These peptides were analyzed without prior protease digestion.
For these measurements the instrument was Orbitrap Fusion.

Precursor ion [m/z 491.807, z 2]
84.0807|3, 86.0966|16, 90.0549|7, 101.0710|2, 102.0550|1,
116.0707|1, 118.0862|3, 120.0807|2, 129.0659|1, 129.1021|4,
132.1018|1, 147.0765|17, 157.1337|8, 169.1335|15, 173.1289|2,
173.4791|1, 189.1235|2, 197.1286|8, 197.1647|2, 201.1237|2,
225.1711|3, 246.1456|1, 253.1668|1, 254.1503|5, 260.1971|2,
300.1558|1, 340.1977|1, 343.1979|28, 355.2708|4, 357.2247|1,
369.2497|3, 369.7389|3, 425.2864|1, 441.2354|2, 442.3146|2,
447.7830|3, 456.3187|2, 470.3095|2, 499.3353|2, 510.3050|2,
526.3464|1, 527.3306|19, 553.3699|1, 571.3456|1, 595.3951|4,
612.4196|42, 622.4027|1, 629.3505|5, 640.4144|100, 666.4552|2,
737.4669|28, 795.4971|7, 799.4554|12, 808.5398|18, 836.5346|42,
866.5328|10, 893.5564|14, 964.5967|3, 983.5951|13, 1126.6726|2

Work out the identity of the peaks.
90.05 (y1); 147.08 (y2); 246.15 (y3); 343.20 (y4); 357.22 (b3); 470.31 (b4); 527.33 (b5); 640.41 (b6); 737.47 (b7); 836.53 (b8); 893.56 (b9); 129.07 (y2-18); 253.17 (b2-17); 340.20 (b3-17); 510.31 (b5-17); 622.40 (b6-18); 442.31 (a4); 499.34 (a5); 612.42 (a6); 808.54 (a8); 169.13 (int PV-28); 173.13 (int IS-28); 197.13 (int PV); 201.12 (int IS); 254.15 (int PVG); 86.10 (immonium L/I)

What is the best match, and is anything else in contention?
RISLGLPVGA (99%)
Further peaks fit a co-eluting peptide: KILPTLEAV, charge 2, m/z 492.31; its peaks: 118.09 (y1); 189.12 (y2); 355.27 (b3); 553.37 (b5); 629.35 (y6); 666.46 (b6); 795.50 (b7); 866.53 (b8)